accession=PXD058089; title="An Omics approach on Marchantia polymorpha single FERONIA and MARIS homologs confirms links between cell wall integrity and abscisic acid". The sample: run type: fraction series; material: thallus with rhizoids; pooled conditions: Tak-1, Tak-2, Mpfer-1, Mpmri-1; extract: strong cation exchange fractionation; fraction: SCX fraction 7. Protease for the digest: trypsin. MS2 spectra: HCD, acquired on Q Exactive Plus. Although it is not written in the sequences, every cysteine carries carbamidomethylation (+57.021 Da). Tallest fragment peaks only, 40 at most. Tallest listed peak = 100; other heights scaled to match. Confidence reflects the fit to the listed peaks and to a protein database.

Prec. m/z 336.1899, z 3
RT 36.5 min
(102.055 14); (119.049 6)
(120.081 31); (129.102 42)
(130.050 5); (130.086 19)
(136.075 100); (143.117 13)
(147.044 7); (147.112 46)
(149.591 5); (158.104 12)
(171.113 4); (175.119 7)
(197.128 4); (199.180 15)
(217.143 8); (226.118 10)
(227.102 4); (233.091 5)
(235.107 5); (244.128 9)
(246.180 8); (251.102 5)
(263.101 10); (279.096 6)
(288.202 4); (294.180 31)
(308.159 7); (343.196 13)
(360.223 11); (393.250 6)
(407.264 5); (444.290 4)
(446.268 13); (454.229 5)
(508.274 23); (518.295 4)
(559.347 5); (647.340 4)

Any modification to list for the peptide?
No reportable modification.

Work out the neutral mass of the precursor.
1005.548 Da, found by subtracting 1.00728 from the m/z and multiplying the difference by 3.

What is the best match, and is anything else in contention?
KDVQEIFK
Probability: 0.99

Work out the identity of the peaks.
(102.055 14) immonium E; (119.049 6) ?
(120.081 31) immonium F; (129.102 42) y1-H2O
(130.050 5) ?; (130.086 19) y1-NH3
(136.075 100) ?; (143.117 13) ?
(147.044 7) ?; (147.112 46) y1
(149.591 5) ?; (158.104 12) ?
(171.113 4) ?; (175.119 7) ?
(197.128 4) ?; (199.180 15) ?
(217.143 8) ?; (226.118 10) b2-H2O
(227.102 4) b2-NH3; (233.091 5) ?
(235.107 5) ?; (244.128 9) b2
(246.180 8) ?; (251.102 5) ?
(263.101 10) ?; (279.096 6) ?
(288.202 4) ?; (294.180 31) y2
(308.159 7) ?; (343.196 13) b3
(360.223 11) ?; (393.250 6) ?
(407.264 5) y3; (444.290 4) ?
(446.268 13) ?; (454.229 5) b4-NH3
(508.274 23) ?; (518.295 4) y4-H2O
(559.347 5) ?; (647.340 4) y5-NH3

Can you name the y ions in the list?
y1, y2 and y3.

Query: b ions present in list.
b2 and b3.

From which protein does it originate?
RNA helicase (AXG93_1913s1220, A0A176WIH9), residues 212 to 219; the same sequence is also encoded elsewhere (other genes: 1).